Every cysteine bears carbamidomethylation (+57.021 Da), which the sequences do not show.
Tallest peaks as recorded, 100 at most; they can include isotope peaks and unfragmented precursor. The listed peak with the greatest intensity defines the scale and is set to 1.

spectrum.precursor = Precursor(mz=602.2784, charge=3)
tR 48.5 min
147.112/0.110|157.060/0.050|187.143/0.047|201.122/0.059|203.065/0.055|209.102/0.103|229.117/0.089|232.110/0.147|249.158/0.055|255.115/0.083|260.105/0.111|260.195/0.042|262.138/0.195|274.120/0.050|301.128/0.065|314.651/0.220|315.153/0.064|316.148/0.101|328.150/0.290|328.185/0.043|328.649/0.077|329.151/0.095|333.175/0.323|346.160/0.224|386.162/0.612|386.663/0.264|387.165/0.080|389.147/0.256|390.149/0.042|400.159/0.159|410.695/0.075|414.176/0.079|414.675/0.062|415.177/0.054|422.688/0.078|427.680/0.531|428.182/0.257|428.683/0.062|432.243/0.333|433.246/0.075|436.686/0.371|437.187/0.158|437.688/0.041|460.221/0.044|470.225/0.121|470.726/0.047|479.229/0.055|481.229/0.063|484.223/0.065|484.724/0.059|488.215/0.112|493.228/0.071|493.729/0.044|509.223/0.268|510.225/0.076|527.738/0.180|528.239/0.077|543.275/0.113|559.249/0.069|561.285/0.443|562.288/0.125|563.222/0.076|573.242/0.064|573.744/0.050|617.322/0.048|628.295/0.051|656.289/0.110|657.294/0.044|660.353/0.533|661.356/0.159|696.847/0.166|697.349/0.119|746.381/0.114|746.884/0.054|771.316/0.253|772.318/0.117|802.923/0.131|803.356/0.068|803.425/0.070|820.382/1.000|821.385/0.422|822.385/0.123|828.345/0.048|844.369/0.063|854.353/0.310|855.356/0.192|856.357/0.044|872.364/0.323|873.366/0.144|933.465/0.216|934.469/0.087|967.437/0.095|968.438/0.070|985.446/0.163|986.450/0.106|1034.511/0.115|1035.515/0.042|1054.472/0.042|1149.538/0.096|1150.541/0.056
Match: HAHYFDTLCVEVADK 0.99
Calculated monoisotopic mass: 1803.8250 Da; Mass error: -6.4 ppm; Observed mass: 1803.813 Da; Residues whose order the peaks leave open: H1-A2
Peak identities:
y1 147.112
y2 262.138
y3 333.175
y4 432.243
y5 561.285
y6 660.353
y7 820.382
y7²⁺ 410.695
y8 933.465
y9 1034.511
y10 1149.538
b2 209.102
b3 346.160
b4 509.223
b4²⁺ 255.115
b5 656.289
b6 771.316
b6²⁺ 386.162
b7 872.364
b7²⁺ 436.686
b8 985.446
b8²⁺ 493.228
b9²⁺ 573.242
y3-NH3 316.148
y5-H2O 543.275
y7-NH3 803.356
b3-H2O 328.150
b7-H2O 854.353
b7-H2O²⁺ 427.680
b8-H2O 967.437
b8-H2O²⁺ 484.223
a4 481.229
a5 628.295
a7 844.369
int. VE-CO 201.122
int. VE 229.117
int. CV-CO 232.110
int. CV 260.105
int. LC 274.120
int. HY 301.128
int. VEV 328.185
int. CVE 389.147
int. EVAD 415.177
int. CVEV 488.215
int. HYFD 563.222
b3-H2O+i 329.151
b6²⁺+i 386.663
b6²⁺+2i 387.165
int. CVE+i 390.149
b7-H2O²⁺+i 428.182
b7-H2O²⁺+2i 428.683
y4+i 433.246
b7²⁺+i 437.187
b7²⁺+2i 437.688
b8-H2O²⁺+i 484.724
b8²⁺+i 493.729
b4+i 510.225
y5+i 562.288
b9²⁺+i 573.744
b5+i 657.294
y6+i 661.356
b6+i 772.318
y7+i 821.385
y7+2i 822.385
b7-H2O+i 855.356
b7-H2O+2i 856.357
b7+i 873.366
y8+i 934.469
b8-H2O+i 968.438
b8+i 986.450
y9+i 1035.515
y10+i 1150.541

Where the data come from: The proteins were cleaved with trypsin. Acquisition details: instrument Orbitrap Fusion Lumos, fragmentation HCD.